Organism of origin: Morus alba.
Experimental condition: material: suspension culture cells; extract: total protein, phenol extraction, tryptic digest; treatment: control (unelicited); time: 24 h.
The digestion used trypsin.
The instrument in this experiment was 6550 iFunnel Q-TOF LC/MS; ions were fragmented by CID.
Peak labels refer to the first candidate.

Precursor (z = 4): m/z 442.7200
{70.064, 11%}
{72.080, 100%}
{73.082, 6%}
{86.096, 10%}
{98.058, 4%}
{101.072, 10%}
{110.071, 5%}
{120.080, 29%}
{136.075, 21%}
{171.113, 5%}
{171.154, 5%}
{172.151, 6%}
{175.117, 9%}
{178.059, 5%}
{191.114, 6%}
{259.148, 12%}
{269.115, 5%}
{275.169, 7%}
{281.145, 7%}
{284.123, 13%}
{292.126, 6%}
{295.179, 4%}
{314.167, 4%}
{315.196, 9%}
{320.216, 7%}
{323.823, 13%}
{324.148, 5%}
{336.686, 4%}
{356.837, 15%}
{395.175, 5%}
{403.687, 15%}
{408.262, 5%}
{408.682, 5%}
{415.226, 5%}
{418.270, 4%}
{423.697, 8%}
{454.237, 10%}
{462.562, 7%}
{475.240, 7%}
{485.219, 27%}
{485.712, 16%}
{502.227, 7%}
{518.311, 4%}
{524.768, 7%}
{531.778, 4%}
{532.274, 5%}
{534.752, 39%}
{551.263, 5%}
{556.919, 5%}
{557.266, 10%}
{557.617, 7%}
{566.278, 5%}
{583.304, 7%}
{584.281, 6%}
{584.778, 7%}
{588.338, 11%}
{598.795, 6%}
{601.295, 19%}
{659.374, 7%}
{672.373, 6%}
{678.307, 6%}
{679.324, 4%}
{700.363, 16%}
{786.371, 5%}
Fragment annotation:
72.08 imm V
534.75 y9^2
120.08 imm F
485.22 y8^2
136.08 imm Y
601.30 b6
700.36 b7
356.84 y9^3
403.69 y7^2
284.12 internal PAD
70.06 imm P
101.07 imm Q
175.12 y1
502.23 internal PADAF
462.56 y12^3
584.78 y10^2+i
672.37 a7
73.08 imm V+i
678.31 y6
584.28 y10^2
395.18 y7-NH3^2
110.07 imm H
786.37 y14^2
Candidate sequences: {"VPADAFVVYQGHHGDR": "very high"}
Modified residues: none | Error: +1.1 ppm | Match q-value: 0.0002 | Source protein: NADH dehydrogenase [ubiquinone] iron-sulfur protein 1 (L484_004948, W9RU22)